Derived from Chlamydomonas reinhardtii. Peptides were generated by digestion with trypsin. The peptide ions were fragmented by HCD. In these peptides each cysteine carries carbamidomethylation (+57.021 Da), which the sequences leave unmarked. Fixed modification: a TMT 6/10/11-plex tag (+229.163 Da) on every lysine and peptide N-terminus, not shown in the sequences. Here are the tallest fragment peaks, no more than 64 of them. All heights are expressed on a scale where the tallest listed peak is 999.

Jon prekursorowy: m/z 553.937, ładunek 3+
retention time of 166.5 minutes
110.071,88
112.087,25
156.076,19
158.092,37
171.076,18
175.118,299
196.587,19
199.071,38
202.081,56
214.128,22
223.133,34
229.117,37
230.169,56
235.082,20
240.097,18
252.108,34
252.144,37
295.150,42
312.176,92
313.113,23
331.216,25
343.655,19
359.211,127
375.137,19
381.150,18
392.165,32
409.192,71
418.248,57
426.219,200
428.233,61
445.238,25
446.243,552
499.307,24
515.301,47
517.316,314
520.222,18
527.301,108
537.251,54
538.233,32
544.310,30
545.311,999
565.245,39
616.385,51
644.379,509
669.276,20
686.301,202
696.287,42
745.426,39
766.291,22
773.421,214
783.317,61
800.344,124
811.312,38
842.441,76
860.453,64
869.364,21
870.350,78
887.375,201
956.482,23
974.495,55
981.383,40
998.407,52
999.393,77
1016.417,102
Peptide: ESVVESNMENHR
Confidence: confident
Modified residues: only the fixed ones
Molecular formula: C64[13C]4H111N20[15N]O25S
Cleavages seen: 10 of 11
Protein: RIB72 protein (CHLRE_02g091700v5, Q8LKK4)
Location: 104-115
Taxon: Chlamydomonas reinhardtii
Observed mass: 1658.789 Da
Peak annotations: 110.071 is imm. H | 112.087 is imm. R-NH3 | 158.092 is y1-NH3 | 175.118 is y1 | 202.081 is internal SN | 229.117 is internal VE | 230.169 is whole tag | 252.108 is internal NH | 295.150 is y2-NH3 | 312.176 is y2 | 331.216 is a1 | 343.655 is y5 2+ | 359.211 is b1 | 381.150 is internal ENH | 392.165 is y6-NH3 2+ | 409.192 is y3-NH3 | 418.248 is a2 | 426.219 is y3 | 428.233 is b2-H2O | 446.243 is b2 | 517.316 is a3 | 527.301 is b3-H2O | 537.251 is y4-H2O | 538.233 is y4-NH3 | 545.311 is b3 | 616.385 is a4 | 644.379 is b4 | 669.276 is y5-NH3 | 686.301 is y5 | 745.426 is a5 | 773.421 is b5 | 783.317 is y6-NH3 | 800.344 is y6 | 842.441 is b6-H2O | 860.453 is b6 | 869.364 is y7-H2O | 870.350 is y7-NH3 | 887.375 is y7 | 956.482 is b7-H2O | 974.495 is b7 | 998.407 is y8-H2O | 999.393 is y8-NH3 | 1016.417 is y8